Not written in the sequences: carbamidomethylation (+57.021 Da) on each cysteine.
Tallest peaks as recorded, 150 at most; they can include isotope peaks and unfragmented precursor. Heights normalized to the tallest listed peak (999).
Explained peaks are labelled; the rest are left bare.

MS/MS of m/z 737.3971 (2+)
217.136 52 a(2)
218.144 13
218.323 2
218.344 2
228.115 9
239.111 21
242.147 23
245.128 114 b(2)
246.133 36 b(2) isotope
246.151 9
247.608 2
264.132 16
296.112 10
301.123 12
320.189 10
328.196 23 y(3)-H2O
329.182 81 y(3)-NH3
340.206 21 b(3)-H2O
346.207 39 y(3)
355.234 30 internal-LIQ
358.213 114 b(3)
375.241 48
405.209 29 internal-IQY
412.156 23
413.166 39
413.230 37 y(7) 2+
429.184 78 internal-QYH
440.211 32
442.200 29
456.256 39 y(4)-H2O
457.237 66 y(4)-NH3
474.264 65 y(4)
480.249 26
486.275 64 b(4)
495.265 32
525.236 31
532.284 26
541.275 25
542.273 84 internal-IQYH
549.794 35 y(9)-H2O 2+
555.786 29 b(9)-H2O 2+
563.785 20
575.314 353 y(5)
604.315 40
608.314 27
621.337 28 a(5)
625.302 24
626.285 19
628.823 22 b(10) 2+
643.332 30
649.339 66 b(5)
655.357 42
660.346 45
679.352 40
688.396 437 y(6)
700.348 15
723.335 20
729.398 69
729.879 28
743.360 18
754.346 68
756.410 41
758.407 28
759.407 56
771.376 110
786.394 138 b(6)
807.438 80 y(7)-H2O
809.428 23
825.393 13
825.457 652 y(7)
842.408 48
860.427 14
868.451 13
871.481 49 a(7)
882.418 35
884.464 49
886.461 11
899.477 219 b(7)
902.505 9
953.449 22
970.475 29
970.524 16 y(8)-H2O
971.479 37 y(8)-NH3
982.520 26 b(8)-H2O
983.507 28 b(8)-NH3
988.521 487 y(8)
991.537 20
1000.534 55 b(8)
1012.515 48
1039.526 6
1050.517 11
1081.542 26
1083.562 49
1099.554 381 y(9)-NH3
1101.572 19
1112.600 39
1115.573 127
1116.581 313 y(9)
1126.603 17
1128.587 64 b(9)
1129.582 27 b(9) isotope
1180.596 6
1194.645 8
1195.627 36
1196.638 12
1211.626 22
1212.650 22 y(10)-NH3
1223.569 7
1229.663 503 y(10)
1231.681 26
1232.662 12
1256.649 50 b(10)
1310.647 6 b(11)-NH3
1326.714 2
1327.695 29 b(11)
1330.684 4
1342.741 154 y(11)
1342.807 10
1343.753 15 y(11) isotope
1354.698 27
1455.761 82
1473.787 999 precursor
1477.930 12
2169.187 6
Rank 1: MLIQYHLTQQAK (99%)
Mods: none; Formula: C66H108N18O18S; Share of listed intensity explained: 75%; Cleavages seen: 11 of 11; Specificity: one end was not made by the enzyme; Order taken from the database: none

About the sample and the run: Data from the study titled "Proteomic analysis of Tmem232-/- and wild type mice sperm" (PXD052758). Taxonomy: Mus musculus. Conditions of this sample: material: sperm from caudal epididymis; time: 8 weeks old; multiplexed genotypes: Tmem232 knockout and wild type. The peptides come from proteins digested with trypsin. The measurements were made on timsTOF Pro. Fragment m/z values are singly charged equivalents where a charge could be assigned, and as recorded otherwise.